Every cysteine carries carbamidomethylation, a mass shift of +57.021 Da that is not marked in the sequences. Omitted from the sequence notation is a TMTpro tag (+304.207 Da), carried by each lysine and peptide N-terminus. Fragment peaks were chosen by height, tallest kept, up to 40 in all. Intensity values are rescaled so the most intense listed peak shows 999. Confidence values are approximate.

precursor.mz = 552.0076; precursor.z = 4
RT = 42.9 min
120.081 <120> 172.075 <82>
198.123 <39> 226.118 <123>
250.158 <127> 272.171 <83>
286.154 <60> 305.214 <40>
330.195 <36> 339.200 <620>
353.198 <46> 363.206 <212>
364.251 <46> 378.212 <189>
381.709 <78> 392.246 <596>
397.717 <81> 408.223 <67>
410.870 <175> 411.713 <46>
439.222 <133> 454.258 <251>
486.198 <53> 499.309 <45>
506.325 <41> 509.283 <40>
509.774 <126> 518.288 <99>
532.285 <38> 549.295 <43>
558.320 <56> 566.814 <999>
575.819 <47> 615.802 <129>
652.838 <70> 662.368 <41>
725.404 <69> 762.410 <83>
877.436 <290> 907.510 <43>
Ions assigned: 120.081 (immonium F), 198.123 (int PQ-CO), 226.118 (int PQ), 250.158 (y4++), 272.171 (y2), 305.214 (whole tag), 339.200 (int PQL), 363.206 (y6++), 364.251 (a1), 392.246 (b1), 397.717 (y7-H3PO4++), 410.870 (y10+++), 454.258 (y8-H3PO4++), 499.309 (y4), 518.288 (y9-H3PO4++), 558.320 (b3-H3PO4), 566.814 (y10-H3PO4++), 615.802 (y10++), 652.838 (y12-H3PO4++), 725.404 (y6), 762.410 (b5-H3PO4), 877.436 (b6-H3PO4), 907.510 (y8-H3PO4)
Candidates, best first:
#1 SPS[+79.9663]FGDPQLS[+79.9663]PEARPR | 80%
#2 S[+79.9663]PSFGDPQLS[+79.9663]PEARPR | 15%
From protein: Isoform 2 of Supervillin (SVIL, O95425-2) | Measured neutral mass: 2204.001 Da

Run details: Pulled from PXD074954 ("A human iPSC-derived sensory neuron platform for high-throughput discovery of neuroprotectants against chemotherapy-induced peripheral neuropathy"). The sample was taken from Homo sapiens. Conditions of this sample: run type: fraction series; extract: Fe-NTA phosphopeptide enrichment; fraction: 7. Proteins were cut into peptides with trypsin. For these measurements the instrument was Orbitrap Ascend and fragmentation was done by HCD.